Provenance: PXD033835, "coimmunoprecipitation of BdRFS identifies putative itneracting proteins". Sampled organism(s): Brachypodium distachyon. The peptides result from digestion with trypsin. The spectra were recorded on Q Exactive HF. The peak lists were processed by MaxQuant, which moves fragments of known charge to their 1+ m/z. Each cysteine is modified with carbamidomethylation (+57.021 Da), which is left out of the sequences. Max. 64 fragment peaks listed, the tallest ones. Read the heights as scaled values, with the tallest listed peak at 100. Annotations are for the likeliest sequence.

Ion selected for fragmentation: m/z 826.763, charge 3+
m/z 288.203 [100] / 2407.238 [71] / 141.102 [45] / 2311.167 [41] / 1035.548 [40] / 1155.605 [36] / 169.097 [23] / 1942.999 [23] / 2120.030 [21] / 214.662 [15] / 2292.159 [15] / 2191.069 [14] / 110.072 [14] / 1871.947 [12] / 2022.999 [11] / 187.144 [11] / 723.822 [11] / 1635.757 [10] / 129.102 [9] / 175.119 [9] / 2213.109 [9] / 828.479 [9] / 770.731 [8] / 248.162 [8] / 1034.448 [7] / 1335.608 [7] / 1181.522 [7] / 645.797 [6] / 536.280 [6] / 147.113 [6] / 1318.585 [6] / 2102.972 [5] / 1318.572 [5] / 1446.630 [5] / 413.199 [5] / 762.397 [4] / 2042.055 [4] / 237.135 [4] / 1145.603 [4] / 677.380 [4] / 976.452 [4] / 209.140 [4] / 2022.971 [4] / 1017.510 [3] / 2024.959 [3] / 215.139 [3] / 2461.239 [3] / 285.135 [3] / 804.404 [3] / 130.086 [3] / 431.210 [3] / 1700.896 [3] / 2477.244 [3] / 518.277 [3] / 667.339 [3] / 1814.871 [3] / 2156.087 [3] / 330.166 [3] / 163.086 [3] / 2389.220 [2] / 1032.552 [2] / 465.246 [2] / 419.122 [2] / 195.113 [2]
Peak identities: 175.12 y1, 288.20 y2, 1700.90 y15, 1871.95 y17, 1943.00 y18, 2042.06 y19, 2156.09 y20, 2213.11 y21, 1155.61 y22++, 770.73 y22+++, 2407.24 y23, 169.10 b2, 536.28 b6, 2191.07 b22, 1032.55 y9-NH3, 2292.16 y22-H2O, 2389.22 y23-H2O, 518.28 b6-H2O, 141.10 a2, 195.11 int. PP, 465.25 int. PPGNV, 110.07 Imm-H
Candidate: APPGNVAGNHTWVGAPPQRPADLR (confidence 0.90)
Backbone bonds with an ion: 10 of 23
Species: Brachypodium distachyon
Measured neutral mass: 2477.267 Da
Order not fixed by the main ion series: G8-N9, H10-D22